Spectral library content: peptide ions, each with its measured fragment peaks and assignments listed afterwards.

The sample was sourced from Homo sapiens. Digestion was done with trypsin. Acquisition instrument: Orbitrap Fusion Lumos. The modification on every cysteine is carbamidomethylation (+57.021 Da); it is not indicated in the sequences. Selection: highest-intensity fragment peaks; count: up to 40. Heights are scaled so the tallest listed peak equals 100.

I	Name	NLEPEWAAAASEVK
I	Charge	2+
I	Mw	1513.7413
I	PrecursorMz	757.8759
# m/e;RA;annotation
1158.577;100;y11
200.139;78;a2
228.134;66;b2
357.177;39;b3
746.405;28;y8
932.480;28;y9
173.128;28;
201.123;28;
888.322;27;
211.107;26;b2-NH3
1088.441;24;
1202.478;23;
675.366;23;y7
298.140;21;
227.102;20;int(EP)
129.102;16;y1-H2O
533.292;15;y5
1001.407;15;
604.328;14;y6
728.291;14;
183.112;13;
605.353;13;
1402.594;13;
579.792;12;y11++
1287.628;12;y12
1061.528;12;y10
705.421;12;
413.181;11;int(PEW)
314.207;11;
1272.672;11;
147.112;10;y1
565.231;10;
1096.634;10;
199.107;10;int(EP-CO)
760.380;10;
626.296;10;int(PEWAAA)
672.385;9;
697.334;9;
340.150;9;b3-NH3
1315.569;9;
END
Reliability: 99%

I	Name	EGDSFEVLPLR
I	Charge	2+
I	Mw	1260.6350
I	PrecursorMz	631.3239
# m/e;RA;annotation
1020.491;100;
385.256;64;y3
726.451;55;y6
597.408;55;y5
498.340;47;y4
215.139;44;
120.080;40;imm F
934.479;34;
175.119;31;y1
1149.532;30;
862.424;29;
603.326;28;
702.389;27;
178.191;26;
243.134;25;
136.075;23;
197.129;22;
474.282;22;
873.521;21;y7
169.133;21;
229.118;21;
371.120;19;b4-H2O
205.097;17;
960.551;17;y8
963.478;15;
1131.522;15;
500.174;13;
129.103;13;
173.128;12;
228.136;12;
1002.493;12;
207.113;12;
462.272;12;
284.087;12;b3-H2O
468.245;11;
490.188;11;
472.177;10;
368.232;10;y3-NH3
201.123;9;
147.111;9;
END
Reliability: 99%

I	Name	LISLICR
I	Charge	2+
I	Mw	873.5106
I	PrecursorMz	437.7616
# m/e;RA;annotation
648.350;100;y5
199.180;50;a2
136.076;39;
175.119;14;y1
120.081;14;
821.406;12;
249.160;11;
318.124;10;y2-NH3
587.306;9;
761.433;9;y6
734.372;8;
448.235;8;y3
227.175;8;b2
561.318;7;y4
185.092;7;
459.733;7;
110.071;6;
201.123;6;int(IS)
440.237;5;
335.150;4;y2
431.207;4;y3-NH3
217.134;4;
173.128;4;int(IS-CO)
129.102;4;
157.097;3;
312.178;3;
282.108;3;
630.374;3;
314.208;3;b3
213.087;3;
207.113;2;
300.119;2;
296.197;2;b3-H2O
598.318;2;
204.135;2;
119.049;2;
557.341;2;
178.220;2;
631.331;2;
804.392;2;
END
Reliability: 99%

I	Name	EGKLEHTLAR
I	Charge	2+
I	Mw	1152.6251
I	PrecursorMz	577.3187
# m/e;RA;annotation
809.415;100;
201.123;72;
568.315;60;prec-H2O++
924.443;55;
229.118;45;
129.102;40;
405.212;38;
839.475;36;y7
726.390;32;y6
597.347;30;y5
344.145;22;
1053.484;19;
454.277;15;
712.363;13;
550.225;13;
583.321;13;
410.241;13;b4-H2O
462.726;12;
663.310;11;
175.119;11;y1
460.290;10;y4
186.123;10;
428.253;9;b4
110.071;9;imm H
147.112;9;
559.303;8;
512.799;8;y9++
249.097;8;
665.248;7;
355.070;7;
694.357;6;b6
245.077;6;
246.156;6;y2
778.350;6;
315.167;5;b3
791.399;5;
359.239;5;y3
484.291;5;y8++
201.104;5;
637.259;5;
END
Reliability: 99%